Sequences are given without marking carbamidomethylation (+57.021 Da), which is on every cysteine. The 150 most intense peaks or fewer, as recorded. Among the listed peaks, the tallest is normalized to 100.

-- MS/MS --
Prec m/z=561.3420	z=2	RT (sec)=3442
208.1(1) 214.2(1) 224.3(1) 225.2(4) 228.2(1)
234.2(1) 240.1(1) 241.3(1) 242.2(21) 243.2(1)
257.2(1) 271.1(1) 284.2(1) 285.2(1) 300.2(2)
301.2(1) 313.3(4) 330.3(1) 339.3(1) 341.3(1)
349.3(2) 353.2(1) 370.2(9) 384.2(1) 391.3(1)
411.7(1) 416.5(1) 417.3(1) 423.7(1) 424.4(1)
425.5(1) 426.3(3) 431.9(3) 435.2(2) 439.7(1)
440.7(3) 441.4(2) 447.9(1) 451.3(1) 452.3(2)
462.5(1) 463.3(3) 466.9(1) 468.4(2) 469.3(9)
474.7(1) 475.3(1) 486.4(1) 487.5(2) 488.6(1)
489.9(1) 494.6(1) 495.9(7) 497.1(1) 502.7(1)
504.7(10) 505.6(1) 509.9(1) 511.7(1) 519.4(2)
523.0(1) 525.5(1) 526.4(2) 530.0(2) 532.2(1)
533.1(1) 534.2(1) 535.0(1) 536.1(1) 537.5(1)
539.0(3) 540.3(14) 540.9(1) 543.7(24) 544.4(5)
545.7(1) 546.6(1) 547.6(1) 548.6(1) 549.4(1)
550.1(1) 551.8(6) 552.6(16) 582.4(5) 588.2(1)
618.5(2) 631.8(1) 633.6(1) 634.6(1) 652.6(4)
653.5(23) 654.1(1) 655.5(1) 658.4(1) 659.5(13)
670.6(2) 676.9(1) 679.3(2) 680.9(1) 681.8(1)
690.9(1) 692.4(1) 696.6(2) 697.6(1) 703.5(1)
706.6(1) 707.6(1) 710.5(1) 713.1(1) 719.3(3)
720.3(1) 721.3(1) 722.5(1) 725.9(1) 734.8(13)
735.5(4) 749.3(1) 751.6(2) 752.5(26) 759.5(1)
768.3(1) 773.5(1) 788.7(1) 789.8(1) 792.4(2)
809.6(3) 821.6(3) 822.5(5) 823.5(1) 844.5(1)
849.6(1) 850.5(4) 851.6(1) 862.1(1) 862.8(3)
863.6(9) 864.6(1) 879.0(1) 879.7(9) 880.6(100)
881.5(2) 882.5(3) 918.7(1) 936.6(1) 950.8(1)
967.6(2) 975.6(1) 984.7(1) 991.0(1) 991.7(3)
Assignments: 313.3 -> y3 +ASK[+8.0142], 426.3 -> y4 +I, 540.3 -> y5 +N, 653.5 -> y6 +L, 752.5 -> y7 +V, 880.6 -> y8 +Q, 370.2 -> b3 +IQQ, 469.3 -> b4 +V, 582.4 -> b5 +L, 696.6 -> b6 +N, 809.6 -> b7 +I, 735.5 -> y7-17, 991.7 -> y9-17, 452.3 -> b4-17, 792.4 -> b7-17, 242.2 -> b2 or y2, 863.6 -> b8-17 or y8-17, 552.6 -> prec-18(2+), 697.6 -> b6 13C, 881.5 -> y8 13C
Possible peptides:
1. IQQVLNIASK[+8.0142]	confident
PTMs: a heavy SILAC label on K10; Calculated mass: 1120.6696 Da; Precursor error: -0.1 ppm; Backbone bonds with an ion: 6 of 9; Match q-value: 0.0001; Source protein: Ribonuclease J 2 (rnj2, Q99UJ7); Organism: Staphylococcus aureus; Observed mass: 1120.669 Da

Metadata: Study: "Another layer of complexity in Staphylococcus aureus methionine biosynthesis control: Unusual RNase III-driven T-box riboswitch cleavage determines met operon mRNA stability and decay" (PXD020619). Organism: Staphylococcus aureus subsp. aureus str. Newman. Proteolytic enzyme: trypsin. These are CID spectra. The fragment scans are low resolution (about ±0.5 m/z).